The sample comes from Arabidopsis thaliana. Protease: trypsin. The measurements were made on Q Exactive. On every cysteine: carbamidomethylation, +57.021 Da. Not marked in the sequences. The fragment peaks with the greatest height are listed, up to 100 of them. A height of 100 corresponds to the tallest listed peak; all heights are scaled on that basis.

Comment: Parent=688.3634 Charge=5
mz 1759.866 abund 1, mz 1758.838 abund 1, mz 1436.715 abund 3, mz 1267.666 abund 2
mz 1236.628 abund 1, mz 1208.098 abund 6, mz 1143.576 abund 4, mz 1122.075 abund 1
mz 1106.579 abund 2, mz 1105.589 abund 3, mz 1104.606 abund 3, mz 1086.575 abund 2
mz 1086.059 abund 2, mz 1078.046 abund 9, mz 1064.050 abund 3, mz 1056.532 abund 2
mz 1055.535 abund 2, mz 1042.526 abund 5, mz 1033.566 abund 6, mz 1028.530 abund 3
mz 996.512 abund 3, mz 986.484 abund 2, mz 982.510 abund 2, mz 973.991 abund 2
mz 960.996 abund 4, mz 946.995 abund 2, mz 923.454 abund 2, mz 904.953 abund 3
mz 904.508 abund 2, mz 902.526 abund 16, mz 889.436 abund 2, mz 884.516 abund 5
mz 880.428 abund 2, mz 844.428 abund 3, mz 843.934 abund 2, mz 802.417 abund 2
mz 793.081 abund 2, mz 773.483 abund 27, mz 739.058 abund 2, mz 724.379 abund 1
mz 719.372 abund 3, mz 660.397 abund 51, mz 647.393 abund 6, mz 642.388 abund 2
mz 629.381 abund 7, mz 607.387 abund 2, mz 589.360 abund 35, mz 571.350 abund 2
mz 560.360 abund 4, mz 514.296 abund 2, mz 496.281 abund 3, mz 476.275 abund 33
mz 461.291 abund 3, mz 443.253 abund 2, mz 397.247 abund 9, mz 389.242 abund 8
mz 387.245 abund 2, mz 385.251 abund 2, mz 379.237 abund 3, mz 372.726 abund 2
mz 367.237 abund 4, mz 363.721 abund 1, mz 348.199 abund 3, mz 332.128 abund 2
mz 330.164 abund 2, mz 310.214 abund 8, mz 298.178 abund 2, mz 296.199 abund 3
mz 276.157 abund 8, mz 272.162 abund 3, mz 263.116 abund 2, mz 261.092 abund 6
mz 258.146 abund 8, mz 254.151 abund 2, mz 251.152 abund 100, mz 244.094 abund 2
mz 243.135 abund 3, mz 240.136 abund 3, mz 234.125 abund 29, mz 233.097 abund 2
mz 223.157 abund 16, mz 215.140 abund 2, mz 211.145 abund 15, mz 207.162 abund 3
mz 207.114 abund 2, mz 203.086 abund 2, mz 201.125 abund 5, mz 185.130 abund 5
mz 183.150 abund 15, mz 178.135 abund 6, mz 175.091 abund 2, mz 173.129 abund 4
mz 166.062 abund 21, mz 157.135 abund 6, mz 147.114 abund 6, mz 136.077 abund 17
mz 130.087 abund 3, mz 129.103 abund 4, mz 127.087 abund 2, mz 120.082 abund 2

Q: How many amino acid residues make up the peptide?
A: 31 amino acid residues.

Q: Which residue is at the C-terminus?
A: K, lysine.

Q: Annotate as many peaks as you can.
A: 120.08 immonium F | 129.10 y1-H2O | 130.09 y1-NH3 | 136.08 immonium Y | 147.11 y1 | 157.14 internal AL-CO | 173.13 internal IS-CO | 175.09 internal AM-CO | 183.15 internal PI-CO | 185.13 internal AL | 201.13 internal IS | 203.09 internal AM | 211.15 internal PI | 215.14 internal EL-CO | 223.16 a2 | 233.10 internal ME-CO | 243.14 internal EL | 244.09 internal GDA | 251.15 b2 | 254.15 internal ALS-H2O | 258.15 y2-H2O | 261.09 internal ME | 272.16 internal ALS | 276.16 y2 | 298.18 internal SPI | 310.21 internal PIV | 332.13 internal AME | 363.72 b7-H2O^2 | 372.73 b7^2 | 387.25 y7^2 | 389.24 y3 | 397.25 internal PIVS | 443.25 y8-NH3^2 | 461.29 b4 | 476.28 y4 | 560.36 b5 | 571.35 y5-H2O | 589.36 y5 | 607.39 internal PIVSPI | 629.38 b6-H2O | 642.39 y6-H2O | 647.39 b6 | 660.40 y6 | 724.38 b20^3 | 773.48 y7 | 802.42 b22^3 | 843.93 b15^2 | 844.43 b15^2 iso1 | 884.52 y8-H2O | 902.53 y8 | 1033.57 y9 | 1086.06 b20^2 | 1104.61 y10 | 1267.67 y11

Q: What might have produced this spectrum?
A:
- LHPIVSPISEFEHAEKGDALYAMELALSLEK [0.99]

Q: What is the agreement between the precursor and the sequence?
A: The m/z calculates to 688.3590, so the error is +6.3 ppm.

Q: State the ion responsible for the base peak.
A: mz=251.152; ion=b2; description=the first 2 residues (LH), charge 1+